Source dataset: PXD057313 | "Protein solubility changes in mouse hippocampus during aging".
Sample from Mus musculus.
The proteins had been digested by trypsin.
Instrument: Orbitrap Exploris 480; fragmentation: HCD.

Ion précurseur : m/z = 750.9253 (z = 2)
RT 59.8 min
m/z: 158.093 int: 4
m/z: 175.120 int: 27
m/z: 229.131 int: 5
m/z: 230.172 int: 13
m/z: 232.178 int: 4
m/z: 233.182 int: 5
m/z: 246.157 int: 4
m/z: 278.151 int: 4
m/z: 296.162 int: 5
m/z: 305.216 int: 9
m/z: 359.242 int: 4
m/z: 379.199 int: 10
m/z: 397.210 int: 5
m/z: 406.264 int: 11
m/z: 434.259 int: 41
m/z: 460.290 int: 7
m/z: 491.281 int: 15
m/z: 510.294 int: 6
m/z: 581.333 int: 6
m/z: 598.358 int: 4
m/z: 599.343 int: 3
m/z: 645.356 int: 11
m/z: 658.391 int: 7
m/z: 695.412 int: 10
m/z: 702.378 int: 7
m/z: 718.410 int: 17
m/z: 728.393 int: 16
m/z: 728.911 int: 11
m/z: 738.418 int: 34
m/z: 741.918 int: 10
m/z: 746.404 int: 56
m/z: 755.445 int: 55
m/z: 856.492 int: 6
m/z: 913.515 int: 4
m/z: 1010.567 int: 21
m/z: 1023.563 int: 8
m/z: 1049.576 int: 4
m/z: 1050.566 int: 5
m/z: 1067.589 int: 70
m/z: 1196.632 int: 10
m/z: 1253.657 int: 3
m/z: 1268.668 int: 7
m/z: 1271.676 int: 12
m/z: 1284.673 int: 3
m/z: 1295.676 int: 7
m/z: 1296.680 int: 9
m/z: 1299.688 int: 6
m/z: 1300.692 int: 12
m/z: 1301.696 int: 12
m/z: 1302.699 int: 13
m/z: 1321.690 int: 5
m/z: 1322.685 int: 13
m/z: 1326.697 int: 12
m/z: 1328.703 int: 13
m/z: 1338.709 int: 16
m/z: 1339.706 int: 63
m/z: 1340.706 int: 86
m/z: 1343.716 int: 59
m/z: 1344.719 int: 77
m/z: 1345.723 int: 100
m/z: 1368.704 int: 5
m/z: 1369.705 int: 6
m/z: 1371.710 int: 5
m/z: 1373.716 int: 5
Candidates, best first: {"(+304.21)-EGPGTPPTTLAR": "99%"}
Modified residues: a TMTpro tag on the N-terminus
Precursor error: +6.1 ppm
Backbone bonds with an ion: 10 of 11
Protein: Membrane-associated phosphatidylinositol transfer protein 1 (Pitpnm1, O35954)
Protein positions: 1218-1229
Organism: Mus musculus
Assignments: 158.093 y(1)-NH3, 175.120 y(1), 229.131 y(2)-NH3, 246.157 y(2), 278.151 internal-TPP-H2O, 296.162 internal-TPP, 305.216 whole tag, 359.242 y(3), 397.210 internal-TPPT, 406.264 a(1), 434.259 b(1), 460.290 y(4), 491.281 b(2), 510.294 internal-PPTTL, 581.333 internal-PPTTLA, 645.356 b(4), 658.391 y(6), 718.410 a(5), 728.393 b(5)-H2O, 738.418 y(7)-NH3, 741.918 precursor-H2O++, 746.404 b(5), 755.445 y(7), 856.492 y(8), 913.515 y(9), 1010.567 y(10), 1049.576 y(11)-H2O, 1050.566 y(11)-NH3, 1067.589 y(11)